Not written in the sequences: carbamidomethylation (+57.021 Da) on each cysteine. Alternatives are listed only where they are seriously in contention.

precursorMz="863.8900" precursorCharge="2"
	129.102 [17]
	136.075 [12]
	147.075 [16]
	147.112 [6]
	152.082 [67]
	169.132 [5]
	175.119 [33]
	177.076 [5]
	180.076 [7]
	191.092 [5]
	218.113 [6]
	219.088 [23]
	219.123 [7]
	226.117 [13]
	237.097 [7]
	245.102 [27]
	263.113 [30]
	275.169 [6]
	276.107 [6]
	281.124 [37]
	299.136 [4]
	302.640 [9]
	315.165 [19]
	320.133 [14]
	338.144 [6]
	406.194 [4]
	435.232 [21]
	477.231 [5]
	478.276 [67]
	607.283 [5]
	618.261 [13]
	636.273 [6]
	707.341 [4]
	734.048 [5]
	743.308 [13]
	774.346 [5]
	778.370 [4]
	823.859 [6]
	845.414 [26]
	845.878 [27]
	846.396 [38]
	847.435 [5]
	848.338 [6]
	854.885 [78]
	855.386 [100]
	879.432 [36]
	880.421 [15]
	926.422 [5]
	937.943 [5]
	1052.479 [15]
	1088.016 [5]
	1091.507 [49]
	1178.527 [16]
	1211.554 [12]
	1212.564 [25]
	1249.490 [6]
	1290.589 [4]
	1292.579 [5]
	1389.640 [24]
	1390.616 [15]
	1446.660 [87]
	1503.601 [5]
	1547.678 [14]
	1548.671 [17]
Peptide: (ac)-HTGPNSPDTANDGFVR (confidence 0.99)
Mods: acetylation on the N-terminus
Molecular formula: C72H107N23O27
Calculated mass: 1725.7707 Da
Precursor error: -3.0 ppm
Cleavages seen: 11 of 15
Observed mass: 1725.765 Da
Residues the ladder does not order: P7-D8, N11-D12, G13-V15
Peak assignments:
	129.102 [17] (unknown)
	136.075 [12] (unknown)
	147.075 [16] (unknown)
	147.112 [6] (unknown)
	152.082 [67] (a1)
	169.132 [5] (unknown)
	175.119 [33] (y1)
	177.076 [5] (unknown)
	180.076 [7] (b1)
	191.092 [5] (unknown)
	218.113 [6] (unknown)
	219.088 [23] (unknown)
	219.123 [7] (unknown)
	226.117 [13] (unknown)
	237.097 [7] (unknown)
	245.102 [27] (unknown)
	263.113 [30] (b2-H2O)
	275.169 [6] (unknown)
	276.107 [6] (unknown)
	281.124 [37] (b2)
	299.136 [4] (PNS internal)
	302.640 [9] (unknown)
	315.165 [19] (unknown)
	320.133 [14] (b3-H2O)
	338.144 [6] (b3)
	406.194 [4] (unknown)
	435.232 [21] (unknown)
	477.231 [5] (unknown)
	478.276 [67] (y4)
	607.283 [5] (unknown)
	618.261 [13] (b6-H2O)
	636.273 [6] (b6)
	707.341 [4] (y6)
	734.048 [5] (unknown)
	743.308 [13] (unknown)
	774.346 [5] (y15++)
	778.370 [4] (y7)
	823.859 [6] (unknown)
	845.414 [26] (unknown)
	845.878 [27] (unknown)
	846.396 [38] (unknown)
	847.435 [5] (unknown)
	848.338 [6] (b8)
	854.885 [78] (parent-H2O++)
	855.386 [100] (parent-NH3++)
	879.432 [36] (y8)
	880.421 [15] (unknown)
	926.422 [5] (unknown)
	937.943 [5] (unknown)
	1052.479 [15] (unknown)
	1088.016 [5] (unknown)
	1091.507 [49] (y10)
	1178.527 [16] (y11)
	1211.554 [12] (unknown)
	1212.564 [25] (unknown)
	1249.490 [6] (b12)
	1290.589 [4] (unknown)
	1292.579 [5] (y12)
	1389.640 [24] (y13)
	1390.616 [15] (unknown)
	1446.660 [87] (y14)
	1503.601 [5] (unknown)
	1547.678 [14] (y15)
	1548.671 [17] (y15 M+1)

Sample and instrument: The sample derives from Homo sapiens. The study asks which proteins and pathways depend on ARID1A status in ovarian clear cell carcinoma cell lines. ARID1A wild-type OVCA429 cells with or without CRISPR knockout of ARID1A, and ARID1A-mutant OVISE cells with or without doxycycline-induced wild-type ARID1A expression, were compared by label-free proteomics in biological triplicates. Recorded for this sample: strain: OVISE; material: cultured cells; genotype: ARID1A mutant with tet-inducible wild-type ARID1A; treatment: doxycycline (ARID1A induction); dose: 1 µg/ml; time: 96 h; medium: RPMI 1640 with 10% fetal calf serum. Enzymatic digestion was performed using trypsin. Which fragmentation method? HCD.